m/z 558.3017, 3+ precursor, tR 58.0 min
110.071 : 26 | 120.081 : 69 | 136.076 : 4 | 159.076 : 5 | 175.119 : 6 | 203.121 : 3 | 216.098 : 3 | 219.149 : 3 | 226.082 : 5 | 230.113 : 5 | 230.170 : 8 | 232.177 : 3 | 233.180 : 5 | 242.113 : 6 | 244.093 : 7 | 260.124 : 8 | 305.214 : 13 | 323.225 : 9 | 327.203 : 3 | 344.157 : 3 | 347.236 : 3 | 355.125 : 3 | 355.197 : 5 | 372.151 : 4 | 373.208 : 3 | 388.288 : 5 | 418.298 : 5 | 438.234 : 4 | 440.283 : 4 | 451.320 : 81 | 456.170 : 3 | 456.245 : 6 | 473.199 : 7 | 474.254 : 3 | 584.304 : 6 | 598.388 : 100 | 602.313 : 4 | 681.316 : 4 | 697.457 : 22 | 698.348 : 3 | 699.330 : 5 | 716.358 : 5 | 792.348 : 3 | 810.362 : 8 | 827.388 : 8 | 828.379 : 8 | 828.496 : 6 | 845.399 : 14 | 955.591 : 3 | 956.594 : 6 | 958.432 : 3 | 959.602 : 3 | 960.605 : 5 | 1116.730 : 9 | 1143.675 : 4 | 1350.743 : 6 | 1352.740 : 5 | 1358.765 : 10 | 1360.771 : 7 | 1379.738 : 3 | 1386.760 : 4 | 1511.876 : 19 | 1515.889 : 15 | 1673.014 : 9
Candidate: TGTLTQNEMVFK[+304.2071], 99%
Chemical formula: C67[13C]7H122N16[15N]2O23S; Error: +0.4 ppm; Matched intensity: 66%; Observed mass: 1671.883 Da
Fragment matches: 120.081: imm(F) | 159.076: b(2) | 216.098: NE-CO internal | 226.082: NE-H2O internal | 230.113: TQ internal | 242.113: b(3)-H2O | 244.093: NE internal | 260.124: b(3) | 305.214: cleaved tag | 344.157: TQN internal | 355.197: b(4)-H2O | 372.151: QNE internal | 373.208: b(4) | 451.320: y(1) | 456.245: b(5)-H2O | 473.199: TQNE internal | 474.254: b(5) | 584.304: b(6)-H2O | 598.388: y(2) | 602.313: b(6) | 697.457: y(3) | 698.348: b(7)-H2O | 699.330: b(7)-NH3 | 716.358: b(7) | 827.388: b(8)-H2O | 828.379: b(8)-NH3 | 828.496: y(4) | 845.399: b(8) | 958.432: b(9)-H2O

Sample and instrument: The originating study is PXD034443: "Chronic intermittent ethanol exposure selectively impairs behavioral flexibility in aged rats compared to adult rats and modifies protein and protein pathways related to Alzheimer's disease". The specimen is from Rattus norvegicus. Recorded for this sample: material: hippocampus; time: aged (70 weeks old at start); tmt mix: ethanol gavage and water gavage rats; fraction: 20. Cleavage enzyme: trypsin. Data acquired on Q Exactive HF.